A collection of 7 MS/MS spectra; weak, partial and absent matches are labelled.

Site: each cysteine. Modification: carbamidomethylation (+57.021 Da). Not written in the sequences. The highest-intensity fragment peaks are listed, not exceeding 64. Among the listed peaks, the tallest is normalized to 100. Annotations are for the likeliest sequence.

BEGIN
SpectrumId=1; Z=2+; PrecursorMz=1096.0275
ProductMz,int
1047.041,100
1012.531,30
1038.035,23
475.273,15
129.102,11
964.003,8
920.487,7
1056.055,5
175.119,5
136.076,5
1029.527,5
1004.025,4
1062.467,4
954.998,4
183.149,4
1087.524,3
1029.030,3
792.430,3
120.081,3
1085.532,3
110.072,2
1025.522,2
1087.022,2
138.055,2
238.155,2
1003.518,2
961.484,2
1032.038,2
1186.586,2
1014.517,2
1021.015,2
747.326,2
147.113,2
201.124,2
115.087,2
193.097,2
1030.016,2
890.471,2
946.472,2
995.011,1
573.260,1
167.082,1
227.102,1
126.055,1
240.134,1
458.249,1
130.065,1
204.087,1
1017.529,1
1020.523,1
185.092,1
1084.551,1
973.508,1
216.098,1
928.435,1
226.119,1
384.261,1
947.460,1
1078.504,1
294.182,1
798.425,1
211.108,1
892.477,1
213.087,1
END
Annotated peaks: -
Best hit: not identified

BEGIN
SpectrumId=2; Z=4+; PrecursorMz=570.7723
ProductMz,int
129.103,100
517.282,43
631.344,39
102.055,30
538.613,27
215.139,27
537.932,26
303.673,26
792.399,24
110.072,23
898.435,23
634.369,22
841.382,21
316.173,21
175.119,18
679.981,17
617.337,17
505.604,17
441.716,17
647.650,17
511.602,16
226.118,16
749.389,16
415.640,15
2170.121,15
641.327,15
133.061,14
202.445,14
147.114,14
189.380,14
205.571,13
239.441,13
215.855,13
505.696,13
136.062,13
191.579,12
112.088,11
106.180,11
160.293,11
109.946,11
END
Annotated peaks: -
Best hit: not identified

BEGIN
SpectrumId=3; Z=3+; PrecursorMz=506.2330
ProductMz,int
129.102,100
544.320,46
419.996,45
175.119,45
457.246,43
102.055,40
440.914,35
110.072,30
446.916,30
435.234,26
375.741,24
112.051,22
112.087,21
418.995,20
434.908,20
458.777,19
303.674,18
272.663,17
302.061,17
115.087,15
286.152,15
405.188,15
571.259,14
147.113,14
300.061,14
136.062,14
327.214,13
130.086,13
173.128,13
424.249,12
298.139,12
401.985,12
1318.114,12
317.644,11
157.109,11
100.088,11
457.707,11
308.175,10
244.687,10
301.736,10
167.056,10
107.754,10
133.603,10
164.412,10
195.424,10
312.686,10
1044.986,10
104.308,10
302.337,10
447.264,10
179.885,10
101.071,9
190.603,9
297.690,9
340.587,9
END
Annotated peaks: -
Best hit: no peptide assigned

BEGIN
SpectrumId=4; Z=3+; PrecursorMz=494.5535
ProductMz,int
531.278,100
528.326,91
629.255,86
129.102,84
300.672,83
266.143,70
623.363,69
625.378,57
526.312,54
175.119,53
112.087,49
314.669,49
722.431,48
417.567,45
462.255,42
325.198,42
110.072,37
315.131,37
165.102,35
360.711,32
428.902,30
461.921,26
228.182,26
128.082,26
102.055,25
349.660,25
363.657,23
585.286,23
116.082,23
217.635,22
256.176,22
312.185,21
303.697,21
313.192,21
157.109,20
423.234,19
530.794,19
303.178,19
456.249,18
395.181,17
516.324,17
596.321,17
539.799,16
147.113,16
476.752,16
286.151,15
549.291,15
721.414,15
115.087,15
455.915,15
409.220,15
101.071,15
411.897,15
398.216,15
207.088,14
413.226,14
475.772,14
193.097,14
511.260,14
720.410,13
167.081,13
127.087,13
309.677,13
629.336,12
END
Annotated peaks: -
Best hit: no confident match

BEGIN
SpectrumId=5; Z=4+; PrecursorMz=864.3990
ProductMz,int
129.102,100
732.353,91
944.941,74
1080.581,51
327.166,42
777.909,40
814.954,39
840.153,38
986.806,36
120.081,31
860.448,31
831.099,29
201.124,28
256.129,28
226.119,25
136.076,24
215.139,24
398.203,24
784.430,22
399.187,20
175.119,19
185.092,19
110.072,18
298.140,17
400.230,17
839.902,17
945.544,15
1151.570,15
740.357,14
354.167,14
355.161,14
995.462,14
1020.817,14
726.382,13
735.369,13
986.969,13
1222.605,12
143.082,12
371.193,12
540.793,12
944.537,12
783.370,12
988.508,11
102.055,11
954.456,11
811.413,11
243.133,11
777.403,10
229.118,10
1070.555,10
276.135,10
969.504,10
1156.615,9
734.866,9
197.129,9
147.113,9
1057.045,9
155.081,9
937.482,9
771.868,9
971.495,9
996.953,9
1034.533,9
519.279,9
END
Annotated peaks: -
Best hit: unassigned

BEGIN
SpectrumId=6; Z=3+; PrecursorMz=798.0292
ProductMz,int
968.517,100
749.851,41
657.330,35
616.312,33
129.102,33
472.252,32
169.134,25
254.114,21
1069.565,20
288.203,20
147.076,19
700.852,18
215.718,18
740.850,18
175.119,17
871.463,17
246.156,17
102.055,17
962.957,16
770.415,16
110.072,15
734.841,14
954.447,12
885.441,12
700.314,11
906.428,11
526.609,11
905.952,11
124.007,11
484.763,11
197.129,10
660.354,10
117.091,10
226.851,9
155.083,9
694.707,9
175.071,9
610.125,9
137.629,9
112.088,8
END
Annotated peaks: -
Best hit: not identified

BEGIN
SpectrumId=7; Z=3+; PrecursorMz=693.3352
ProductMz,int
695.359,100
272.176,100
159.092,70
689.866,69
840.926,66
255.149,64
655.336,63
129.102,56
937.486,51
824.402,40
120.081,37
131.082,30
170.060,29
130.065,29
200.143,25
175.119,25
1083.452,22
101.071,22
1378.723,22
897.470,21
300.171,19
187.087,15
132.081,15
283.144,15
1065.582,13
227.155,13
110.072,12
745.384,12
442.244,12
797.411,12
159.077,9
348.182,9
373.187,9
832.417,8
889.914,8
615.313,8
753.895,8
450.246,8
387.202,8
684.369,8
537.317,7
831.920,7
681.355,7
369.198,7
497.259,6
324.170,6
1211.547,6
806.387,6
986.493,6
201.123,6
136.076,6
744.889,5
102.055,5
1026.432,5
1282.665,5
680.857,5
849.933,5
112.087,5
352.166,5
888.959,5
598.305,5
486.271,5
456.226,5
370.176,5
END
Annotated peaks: 695.359 (y6); 272.176 (a2); 159.092 (immonium W); 689.866 (y12-H3PO4++); 840.926 (y15-H3PO4++); 937.486 (y8); 824.402 (y7); 120.081 (immonium F); 175.119 (y1); 101.071 (immonium Q); 1378.723 (y12-H3PO4); 897.470 (y16-H3PO4++); 300.171 (b2); 1065.582 (y9); 110.072 (immonium H); 797.411 (y14-H3PO4++); 348.182 (y6++); 889.914 (y15++); 753.895 (y13-H3PO4++); 387.202 (b3); 369.198 (y3); 497.259 (y4); 806.387 (y7-H2O); 201.123 (int(LS)); 102.055 (immonium E); 112.087 (immonium R-NH3); 598.305 (y5); 456.226 (b4-H2O)
Best hit: WLSSQPS(+79.97)FKLEPTQGHR
Match probability: 99%
Bond coverage: 10 of 16
From protein: Cyclin-T1 (CCNT1, O60563)

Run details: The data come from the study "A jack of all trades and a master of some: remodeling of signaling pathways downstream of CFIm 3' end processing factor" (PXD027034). The sample comes from Homo sapiens. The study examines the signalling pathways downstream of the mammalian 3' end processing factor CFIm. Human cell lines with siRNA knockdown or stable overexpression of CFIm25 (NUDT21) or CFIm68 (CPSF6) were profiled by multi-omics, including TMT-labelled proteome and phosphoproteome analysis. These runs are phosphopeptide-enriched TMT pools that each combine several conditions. Instrument = Q Exactive HF.